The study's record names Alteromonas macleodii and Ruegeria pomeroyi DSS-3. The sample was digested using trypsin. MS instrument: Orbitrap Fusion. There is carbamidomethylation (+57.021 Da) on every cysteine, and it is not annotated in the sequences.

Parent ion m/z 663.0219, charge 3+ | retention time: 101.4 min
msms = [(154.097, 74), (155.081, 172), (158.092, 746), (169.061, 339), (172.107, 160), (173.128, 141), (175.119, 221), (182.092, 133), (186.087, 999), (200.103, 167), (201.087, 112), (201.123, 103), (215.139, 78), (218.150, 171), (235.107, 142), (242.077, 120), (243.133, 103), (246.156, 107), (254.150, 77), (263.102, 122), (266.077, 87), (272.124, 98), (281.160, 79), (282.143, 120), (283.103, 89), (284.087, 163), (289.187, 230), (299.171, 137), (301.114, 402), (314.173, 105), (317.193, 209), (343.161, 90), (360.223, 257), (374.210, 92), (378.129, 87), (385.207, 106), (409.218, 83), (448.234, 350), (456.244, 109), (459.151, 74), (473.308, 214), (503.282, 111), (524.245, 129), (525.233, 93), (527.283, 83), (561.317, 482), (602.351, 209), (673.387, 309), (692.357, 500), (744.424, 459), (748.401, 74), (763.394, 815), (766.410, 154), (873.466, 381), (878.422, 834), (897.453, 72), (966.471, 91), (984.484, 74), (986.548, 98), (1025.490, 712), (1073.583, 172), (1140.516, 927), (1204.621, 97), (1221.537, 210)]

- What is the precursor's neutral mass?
  1986.044 Da, obtained as 3 × (m/z − 1.00728).

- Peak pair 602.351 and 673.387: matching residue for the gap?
  The spacing comes out at 71.036. That corresponds to alanine (A), residue mass 71.037.

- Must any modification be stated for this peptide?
  No, nothing to report.

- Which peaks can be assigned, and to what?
  218.150 y2; 289.187 y3; 360.223 y4; 473.308 y5; 602.351 y6; 673.387 y7; 744.424 y8; 873.466 y9; 986.548 y10; 1073.583 y11; 1204.621 y12; 200.103 b2; 299.171 b3; 201.123 y2-NH3; 182.092 b2-H2O; 281.160 b3-H2O; 282.143 b3-NH3; 409.218 b4-H2O; 524.245 b5-H2O; 525.233 b5-NH3; 766.410 b7-NH3; 897.453 b8-NH3; 984.484 b9-NH3; 172.107 a2; 272.124 internal-EAA; 314.173 internal-LEA; 343.161 internal-VQD; 385.207 internal-LEAA

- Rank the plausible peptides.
  QAVQDKLMSLEAAELAAAK [secure, 99%]
Likely also present: NADFDAMLMAAR (2+, m/z 663.30): 175.119 y1; 186.087 b2; 246.156 y2; 301.114 b3; 317.193 y3; 448.234 y4; 561.317 y5; 692.357 y6; 763.394 y7; 878.422 y8; 1025.490 y9; 1140.516 y10